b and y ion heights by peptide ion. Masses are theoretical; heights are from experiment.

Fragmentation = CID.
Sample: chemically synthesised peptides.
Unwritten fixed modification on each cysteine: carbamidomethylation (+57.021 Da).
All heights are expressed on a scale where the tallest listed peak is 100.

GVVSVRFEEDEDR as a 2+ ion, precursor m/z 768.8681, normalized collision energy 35
m=1380.6390 i=8 = y11
m=1362.6172 i=64 = b12
m=1247.5902 i=43 = b11
m=1118.5476 i=100 = b10
m=1003.5208 i=28 = b9
m=939.3690 i=23 = y7
m=874.4781 i=26 = b8
m=792.3006 i=5 = y6
m=745.4355 i=3 = b7
m=740.3574 i=7 = y12 2+
m=681.8123 i=3 = b12 2+
m=663.2580 i=25 = y5
m=641.2889 i=3 = y10 2+
m=624.2988 i=1 = b11 2+
m=598.3671 i=15 = b6
m=559.7775 i=1 = b10 2+
m=548.2387 i=9 = y8 2+
m=534.2155 i=20 = y4
m=470.1881 i=1 = y7 2+
m=442.2660 i=2 = b5
m=419.1885 i=69 = y3
m=373.2214 i=2 = b7 2+
m=343.1976 i=3 = b4
m=290.1459 i=29 = y2
m=256.1656 i=2 = b3

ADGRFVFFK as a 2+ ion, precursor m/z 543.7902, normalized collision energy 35
m=1015.5359 i=1 = y8
m=940.4676 i=8 = b8
m=900.5090 i=1 = y7
m=843.4875 i=1 = y6
m=793.3992 i=9 = b7
m=687.3865 i=1 = y5
m=646.3307 i=4 = b6
m=547.2623 i=1 = b5
m=508.2716 i=1 = y8 2+
m=470.7374 i=1 = b8 2+
m=450.7581 i=100 = y7 2+
m=441.2496 i=3 = y3
m=422.2474 i=1 = y6 2+
m=400.1939 i=1 = b4
m=397.2032 i=1 = b7 2+
m=344.1969 i=1 = y5 2+
m=323.6690 i=1 = b6 2+
m=294.1812 i=3 = y2
m=274.1348 i=1 = b5 2+
m=270.6627 i=1 = y4 2+
m=244.0928 i=1 = b3
m=187.0713 i=1 = b2

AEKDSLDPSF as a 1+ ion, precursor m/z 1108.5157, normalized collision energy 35
m=1037.4786 i=1 = y9
m=943.4367 i=9 = b9
m=908.4360 i=9 = y8
m=856.4047 i=1 = b8
m=780.3410 i=1 = y7
m=759.3519 i=100 = b7
m=665.3141 i=1 = y6
m=644.3250 i=13 = b6
m=531.2409 i=3 = b5
m=465.1980 i=1 = y4
m=444.2089 i=6 = b4
m=350.1711 i=2 = y3
m=329.1819 i=1 = b3

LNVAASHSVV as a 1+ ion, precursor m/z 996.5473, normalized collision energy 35
m=883.4632 i=1 = y9
m=879.4683 i=100 = b9
m=780.3999 i=56 = b8
m=769.4203 i=4 = y8
m=693.3679 i=24 = b7
m=670.3519 i=6 = y7
m=599.3148 i=6 = y6
m=556.3090 i=1 = b6
m=528.2776 i=10 = y5
m=469.2769 i=1 = b5
m=441.2456 i=7 = y4
m=398.2398 i=1 = b4
m=327.2027 i=1 = b3
m=304.1867 i=1 = y3

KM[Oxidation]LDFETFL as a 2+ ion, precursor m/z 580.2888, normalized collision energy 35
m=1031.4755 i=1 = y8
m=1028.4757 i=40 = b8
m=884.4400 i=3 = y7
m=881.4073 i=87 = b7
m=780.3597 i=39 = b6
m=771.3560 i=3 = y6
m=656.3290 i=6 = y5
m=651.3171 i=18 = b5
m=514.7415 i=100 = b8 2+
m=509.2606 i=16 = y4
m=504.2487 i=9 = b4
m=441.2073 i=11 = b7 2+
m=389.2217 i=7 = b3
m=380.2180 i=15 = y3
m=326.1622 i=1 = b5 2+
m=279.1703 i=41 = y2
m=276.1376 i=3 = b2
m=252.6280 i=1 = b4 2+

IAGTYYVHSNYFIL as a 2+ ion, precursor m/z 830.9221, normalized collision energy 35
m=1547.7529 i=1 = y13
m=1529.7423 i=1 = b13
m=1476.7158 i=2 = y12
m=1419.6943 i=1 = y11
m=1416.6583 i=37 = b12
m=1318.6466 i=5 = y10
m=1269.5898 i=21 = b11
m=1155.5834 i=7 = y9
m=1106.5265 i=5 = b10
m=992.5200 i=6 = y8
m=992.4836 i=6 = b9
m=905.4516 i=4 = b8
m=893.4516 i=7 = y7
m=774.3801 i=2 = y13 2+
m=768.3926 i=3 = b7
m=765.3748 i=92 = b13 2+
m=756.3926 i=63 = y6
m=738.8615 i=2 = y12 2+
m=710.3508 i=1 = y11 2+
m=708.8328 i=100 = b12 2+
m=669.3607 i=4 = y5
m=669.3243 i=4 = b6
m=635.2986 i=11 = b11 2+
m=555.3177 i=1 = y4
m=553.7669 i=1 = b10 2+
m=506.2609 i=1 = b5
m=496.7455 i=1 = b9 2+
m=453.2294 i=1 = b8 2+
m=447.2294 i=1 = y7 2+
m=392.2544 i=2 = y3
m=343.1976 i=1 = b4
m=245.1860 i=3 = y2
m=242.1499 i=1 = b3

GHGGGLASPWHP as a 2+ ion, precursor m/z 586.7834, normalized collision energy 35
m=1057.4962 i=5 = b11
m=978.4792 i=31 = y10
m=921.4577 i=8 = y9
m=920.4373 i=9 = b10
m=864.4363 i=4 = y8
m=807.4148 i=3 = y7
m=734.3580 i=1 = b9
m=694.3307 i=13 = y6
m=637.3052 i=13 = b8
m=623.2936 i=11 = y5
m=558.2727 i=7 = y11 2+
m=550.2732 i=14 = b7
m=536.2616 i=13 = y4
m=529.2518 i=100 = b11 2+
m=479.2361 i=16 = b6
m=461.2325 i=2 = y9 2+
m=460.7223 i=1 = b10 2+
m=439.2088 i=2 = y3
m=404.2110 i=1 = y7 2+
m=366.1520 i=1 = b5
m=309.1306 i=1 = b4
m=253.1295 i=3 = y2
m=252.1091 i=3 = b3
m=240.1217 i=1 = b6 2+
m=195.0876 i=9 = b2

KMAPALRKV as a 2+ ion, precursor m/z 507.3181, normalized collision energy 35
m=896.5499 i=1 = b8
m=885.5339 i=55 = y8
m=768.4549 i=8 = b7
m=754.4934 i=84 = y7
m=683.4563 i=100 = y6
m=612.3538 i=2 = b6
m=586.4035 i=4 = y5
m=515.3664 i=3 = y4
m=448.7786 i=48 = b8 2+
m=443.2706 i=43 = y8 2+
m=428.2326 i=1 = b4
m=402.2823 i=4 = y3
m=384.7311 i=2 = b7 2+
m=377.7503 i=19 = y7 2+
m=342.2318 i=28 = y6 2+
m=331.1798 i=21 = b3
m=293.7054 i=1 = y5 2+
m=260.1427 i=8 = b2
m=258.1868 i=1 = y4 2+
m=250.1385 i=1 = b5 2+
m=246.1812 i=2 = y2

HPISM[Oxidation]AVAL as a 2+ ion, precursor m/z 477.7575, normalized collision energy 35
m=823.4131 i=27 = b8
m=817.4488 i=1 = y8
m=752.3760 i=53 = b7
m=720.3961 i=1 = y7
m=653.3076 i=5 = b6
m=607.3120 i=1 = y6
m=582.2704 i=1 = b5
m=520.2800 i=1 = y5
m=435.2350 i=1 = b4
m=412.2102 i=100 = b8 2+
m=376.6916 i=26 = b7 2+
m=373.2445 i=1 = y4
m=348.2030 i=2 = b3
m=327.1574 i=1 = b6 2+
m=302.2074 i=2 = y3
m=235.1190 i=2 = b2
m=218.1212 i=1 = b4 2+
m=203.1390 i=26 = y2
m=132.1019 i=1 = y1

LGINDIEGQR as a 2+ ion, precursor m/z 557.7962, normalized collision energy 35
m=1001.5010 i=16 = y9
m=944.4796 i=8 = y8
m=940.4734 i=7 = b9
m=831.3955 i=100 = y7
m=812.4149 i=1 = b8
m=755.3934 i=14 = b7
m=717.3526 i=51 = y6
m=626.3508 i=13 = b6
m=602.3256 i=52 = y5
m=513.2667 i=30 = b5
m=501.2542 i=9 = y9 2+
m=489.2416 i=88 = y4
m=472.7434 i=51 = y8 2+
m=416.2014 i=4 = y7 2+
m=398.2398 i=13 = b4
m=360.1990 i=52 = y3
m=359.1799 i=1 = y6 2+
m=303.1775 i=4 = y2
m=301.6665 i=1 = y5 2+
m=284.1969 i=9 = b3
m=175.1190 i=5 = y1
m=171.1128 i=2 = b2